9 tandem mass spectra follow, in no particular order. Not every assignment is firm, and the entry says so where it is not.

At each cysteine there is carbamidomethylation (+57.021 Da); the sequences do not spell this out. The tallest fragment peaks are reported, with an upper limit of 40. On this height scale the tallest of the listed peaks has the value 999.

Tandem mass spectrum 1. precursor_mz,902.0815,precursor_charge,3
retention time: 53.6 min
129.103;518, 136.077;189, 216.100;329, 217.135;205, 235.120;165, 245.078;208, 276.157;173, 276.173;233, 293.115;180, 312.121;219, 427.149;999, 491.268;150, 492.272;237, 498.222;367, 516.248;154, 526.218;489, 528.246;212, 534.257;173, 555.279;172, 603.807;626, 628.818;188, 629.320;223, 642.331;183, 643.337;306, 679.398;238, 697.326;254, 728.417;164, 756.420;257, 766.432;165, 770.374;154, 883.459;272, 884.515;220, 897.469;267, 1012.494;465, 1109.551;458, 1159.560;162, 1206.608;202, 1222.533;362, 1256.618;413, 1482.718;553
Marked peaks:
ion	m/z
b_4	427.149
y_12	1482.718
y_1-H2O	129.103
b_5	526.218
y_8	1012.494
y_10	1256.618
a_5	498.222
b_10	1222.533
y_7	883.459
internal FK	276.173
y_10²⁺ M+1	629.320
b_3	312.121
y_4	528.246
internal ED	245.078
Y immonium	136.077
y_10²⁺	628.818
internal YE	293.115
y_2	276.157
internal EFKE	534.257
y_9	1159.560
y_6	770.374
Peptide matches: {"[Gln->pyro-Glu]-QAEDVYEFKEPEPFELELHDEK": "99%"}

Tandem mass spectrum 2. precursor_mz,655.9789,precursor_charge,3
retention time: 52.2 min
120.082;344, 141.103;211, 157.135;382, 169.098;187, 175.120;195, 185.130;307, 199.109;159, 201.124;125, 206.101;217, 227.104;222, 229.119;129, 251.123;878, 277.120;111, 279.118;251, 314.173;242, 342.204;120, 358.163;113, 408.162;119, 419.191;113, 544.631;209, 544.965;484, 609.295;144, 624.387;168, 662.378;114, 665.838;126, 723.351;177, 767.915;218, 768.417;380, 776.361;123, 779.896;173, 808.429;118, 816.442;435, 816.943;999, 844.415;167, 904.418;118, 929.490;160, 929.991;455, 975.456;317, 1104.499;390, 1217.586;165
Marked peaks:
ion	m/z
a_2	251.123
y_9	1104.499
F immonium	120.082
y_8	975.456
b_2	279.118
internal LEA	314.173
y_1	175.120
y_12²⁺	723.351
y_13²⁺	779.896
y_14²⁺	844.415
y_10	1217.586
y_10²⁺	609.295
y_11²⁺	665.838
y_6	776.361
internal LDL	342.204
b_3	408.162
y_7	904.418
internal ELD	358.163
y_3	419.191
Peptide matches: {"MFELDLLEAQNKDEDR": "99%"}

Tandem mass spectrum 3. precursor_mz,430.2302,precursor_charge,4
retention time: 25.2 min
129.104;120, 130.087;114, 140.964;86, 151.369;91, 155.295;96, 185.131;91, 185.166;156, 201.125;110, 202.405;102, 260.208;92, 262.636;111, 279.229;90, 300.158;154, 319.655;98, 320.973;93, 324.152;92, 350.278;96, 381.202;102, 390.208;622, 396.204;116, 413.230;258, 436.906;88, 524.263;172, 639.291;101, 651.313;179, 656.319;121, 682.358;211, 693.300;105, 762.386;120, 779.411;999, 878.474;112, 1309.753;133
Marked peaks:
ion	m/z
y_6	779.411
y_6²⁺	390.208
b_4	413.230
y_5	682.358
b_5-NH3	524.263
internal DAL	300.158
b_6	656.319
y_1-H2O	129.104
y_6-NH3	762.386
b_4-NH3	396.204
y_1-NH3	130.087
y_7	878.474
b_5-NH3²⁺	262.636
y_6-H2O²⁺	381.202
b_6-NH3	639.291
b_6-H2O²⁺	319.655
internal AL	185.131
Peptide matches: {"QRAGQDALVPYRESK": "90%"}

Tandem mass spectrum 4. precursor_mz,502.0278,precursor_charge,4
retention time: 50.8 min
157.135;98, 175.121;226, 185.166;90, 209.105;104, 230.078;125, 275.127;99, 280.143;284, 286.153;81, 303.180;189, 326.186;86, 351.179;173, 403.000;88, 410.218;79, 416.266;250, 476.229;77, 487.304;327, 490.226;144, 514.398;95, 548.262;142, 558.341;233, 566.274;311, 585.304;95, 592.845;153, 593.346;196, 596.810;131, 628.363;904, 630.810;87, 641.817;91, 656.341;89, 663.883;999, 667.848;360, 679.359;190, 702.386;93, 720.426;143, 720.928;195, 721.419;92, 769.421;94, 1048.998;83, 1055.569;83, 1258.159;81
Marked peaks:
ion	m/z
y_12²⁺	663.883
y_11²⁺	628.363
b_13²⁺	667.848
y_4	487.304
b_6	566.274
b_3	280.143
y_3	416.266
y_5	558.341
y_1	175.121
y_10²⁺ M+1	593.346
y_13²⁺ M+1	720.928
b_7	679.359
y_2	303.180
b_4	351.179
y_10²⁺	592.845
y_13²⁺	720.426
b_6-H2O	548.262
internal AH	209.105
b_6-NH3²⁺	275.127
y_2-NH3	286.153
Peptide matches: {"AAHASQLAALRDELAALQR": "99%"}

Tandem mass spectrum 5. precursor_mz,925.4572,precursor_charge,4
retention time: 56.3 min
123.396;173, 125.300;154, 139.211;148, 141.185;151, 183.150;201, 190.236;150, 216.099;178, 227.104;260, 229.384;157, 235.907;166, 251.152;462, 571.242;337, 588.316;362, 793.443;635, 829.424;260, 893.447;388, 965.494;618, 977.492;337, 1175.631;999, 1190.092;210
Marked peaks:
ion	m/z
y_11	1175.631
y_7	793.443
y_9	965.494
b_2	251.152
b_16²⁺	893.447
y_11²⁺	588.316
internal PESQE	571.242
b_18²⁺	977.492
internal EP	227.104
internal SQ	216.099
Peptide matches: {"LHSQLSGRLDSFSLDEPAPESQEPIGDGPFFIGR": "60%"}

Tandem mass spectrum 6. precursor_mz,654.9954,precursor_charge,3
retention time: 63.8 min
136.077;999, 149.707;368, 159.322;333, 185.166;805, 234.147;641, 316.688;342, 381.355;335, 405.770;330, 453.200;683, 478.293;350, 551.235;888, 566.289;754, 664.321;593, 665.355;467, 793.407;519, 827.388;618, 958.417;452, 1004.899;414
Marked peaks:
ion	m/z
Y immonium	136.077
y_5	551.235
a_2	185.166
internal PPEEL	566.289
internal PPEE	453.200
y_2	234.147
y_7	827.388
y_6	664.321
b_6	665.355
Peptide matches: {"VLPPEELVQMYIDSDSK": "90%"}

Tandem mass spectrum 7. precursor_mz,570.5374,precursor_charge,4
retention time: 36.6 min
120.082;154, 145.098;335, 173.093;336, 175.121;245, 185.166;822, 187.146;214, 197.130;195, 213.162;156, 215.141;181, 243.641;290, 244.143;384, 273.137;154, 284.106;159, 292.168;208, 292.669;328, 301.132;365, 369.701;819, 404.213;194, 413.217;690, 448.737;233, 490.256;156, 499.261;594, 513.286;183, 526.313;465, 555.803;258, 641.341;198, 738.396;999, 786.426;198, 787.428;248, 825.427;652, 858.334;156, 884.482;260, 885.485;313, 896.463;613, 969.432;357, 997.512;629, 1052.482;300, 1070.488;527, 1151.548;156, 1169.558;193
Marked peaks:
ion	m/z
y_6	738.396
a_2	185.166
y_6²⁺	369.701
y_7²⁺	413.217
y_7	825.427
y_9	997.512
y_8	896.463
y_9²⁺	499.261
b_9	1070.488
y_4	526.313
internal YH	301.132
b_8	969.432
internal TA	173.093
internal TA-CO	145.098
b_9-H2O	1052.482
y_10²⁺	555.803
y_1	175.121
y_8²⁺	448.737
internal IT-CO	187.146
y_5	641.341
internal IT-H2O	197.130
y_7-H2O²⁺	404.213
b_10	1169.558
b_4	513.286
internal IT	215.141
y_9-H2O²⁺	490.256
b_10-H2O	1151.548
b_2	213.162
internal YH-CO	273.137
Peptide matches: {"VIYHPDEDTVITASPDHTIR": "99%"}

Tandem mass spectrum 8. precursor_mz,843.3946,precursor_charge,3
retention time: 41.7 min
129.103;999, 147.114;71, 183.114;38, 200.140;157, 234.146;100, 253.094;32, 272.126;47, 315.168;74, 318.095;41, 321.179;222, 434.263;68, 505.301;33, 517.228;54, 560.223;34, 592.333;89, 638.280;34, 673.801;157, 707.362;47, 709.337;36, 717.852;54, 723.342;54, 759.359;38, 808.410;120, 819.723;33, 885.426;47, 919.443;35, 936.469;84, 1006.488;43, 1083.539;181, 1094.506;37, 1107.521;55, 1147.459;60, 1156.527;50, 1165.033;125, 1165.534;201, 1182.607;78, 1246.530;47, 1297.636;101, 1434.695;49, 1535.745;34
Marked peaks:
ion	m/z
y_1-H2O	129.103
y_3	321.179
y_21²⁺ M+1	1165.534
y_10	1083.539
b_2	200.140
b_12²⁺	673.801
y_21²⁺	1165.033
y_8	808.410
y_12	1297.636
y_2	234.146
y_6	592.333
y_9	936.469
y_11	1182.607
b_3	315.168
y_1	147.114
y_4	434.263
y_20²⁺	1107.521
y_13²⁺	717.852
b_13²⁺	723.342
b_5	517.228
y_21-NH3²⁺	1156.527
y_13	1434.695
y_7	707.362
y_16²⁺	885.426
y_18²⁺	1006.488
internal DSD	318.095
b_7	759.359
b_2-NH3	183.114
b_10	1094.506
y_13-NH3²⁺	709.337
y_9-NH3	919.443
y_14	1535.745
y_5	505.301
y_22³⁺	819.723
internal HD	253.094
Peptide matches: {"AKDSDLEYATHDVFQTDSAISSK": "99%"}

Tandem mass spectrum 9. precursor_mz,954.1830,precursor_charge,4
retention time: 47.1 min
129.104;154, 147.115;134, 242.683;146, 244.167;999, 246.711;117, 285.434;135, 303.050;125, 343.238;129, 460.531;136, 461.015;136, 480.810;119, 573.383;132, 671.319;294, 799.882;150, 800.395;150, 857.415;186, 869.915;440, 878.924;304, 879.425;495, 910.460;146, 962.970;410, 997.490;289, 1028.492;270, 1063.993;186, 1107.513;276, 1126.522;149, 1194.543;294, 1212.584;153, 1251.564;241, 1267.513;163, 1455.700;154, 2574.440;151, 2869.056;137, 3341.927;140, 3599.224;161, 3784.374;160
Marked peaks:
ion	m/z
y_2	244.167
b_15²⁺ M+1	879.425
b_15-H2O²⁺	869.915
b_17²⁺	962.970
b_15²⁺	878.924
b_10²⁺	671.319
y_9	997.490
b_8	1107.513
b_18²⁺	1028.492
y_1-H2O	129.104
y_11	1212.584
b_13²⁺	799.882
y_8	910.460
y_1	147.115
y_3	343.238
Peptide matches: {"WRLFCETNPHLGSGTPAMSEDNTNTSTTSDYVPK": "90%"}

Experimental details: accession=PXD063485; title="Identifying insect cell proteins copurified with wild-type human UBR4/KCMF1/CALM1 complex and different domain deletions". The sample was obtained from Trichoplusia ni. The sample: strain: High Five cells; material: purified recombinant human UBR4/KCMF1/CALM1 complex with copurified insect proteins; extract: HisTrap affinity and size-exclusion purification. Digestion protease: trypsin. Fragment spectra were generated by HCD and measured on Orbitrap Exploris 480.